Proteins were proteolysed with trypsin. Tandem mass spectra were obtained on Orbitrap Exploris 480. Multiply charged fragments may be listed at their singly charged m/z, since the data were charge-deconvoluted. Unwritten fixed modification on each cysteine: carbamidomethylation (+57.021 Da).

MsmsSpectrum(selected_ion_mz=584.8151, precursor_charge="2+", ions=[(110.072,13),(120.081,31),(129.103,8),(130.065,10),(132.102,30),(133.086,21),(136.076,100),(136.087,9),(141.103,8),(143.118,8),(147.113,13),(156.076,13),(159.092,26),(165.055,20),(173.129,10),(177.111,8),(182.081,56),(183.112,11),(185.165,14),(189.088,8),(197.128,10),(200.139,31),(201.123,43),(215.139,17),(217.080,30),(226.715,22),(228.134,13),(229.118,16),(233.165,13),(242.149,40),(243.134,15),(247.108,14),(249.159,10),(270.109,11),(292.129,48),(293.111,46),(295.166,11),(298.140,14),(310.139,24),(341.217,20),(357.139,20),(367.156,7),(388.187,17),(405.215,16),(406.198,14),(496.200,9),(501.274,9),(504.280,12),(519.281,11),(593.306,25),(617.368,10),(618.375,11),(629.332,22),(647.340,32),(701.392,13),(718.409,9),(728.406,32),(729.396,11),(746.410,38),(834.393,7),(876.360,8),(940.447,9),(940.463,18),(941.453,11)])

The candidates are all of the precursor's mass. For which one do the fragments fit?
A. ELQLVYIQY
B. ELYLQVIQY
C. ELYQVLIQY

B, sequence ELYLQVIQY. b and y ion matches: 4 for A, 7 for B and 5 for C.

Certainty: almost certain
Ions assigned: 136.076 = immonium Y, 182.081 = y1+, 215.139 = a2+, 243.134 = b2+, 292.129 = y2-H2O+, 293.111 = y2-NH3+, 310.139 = y2+, 341.217 = internal LQV, 388.187 = b3-H2O+, 405.215 = y3-H2O+, 406.198 = b3+, 501.274 = b4-H2O+, 504.280 = y4-H2O+, 519.281 = b4+, 629.332 = b5-H2O+, 647.340 = b5+, 718.409 = a6+, 746.410 = b6+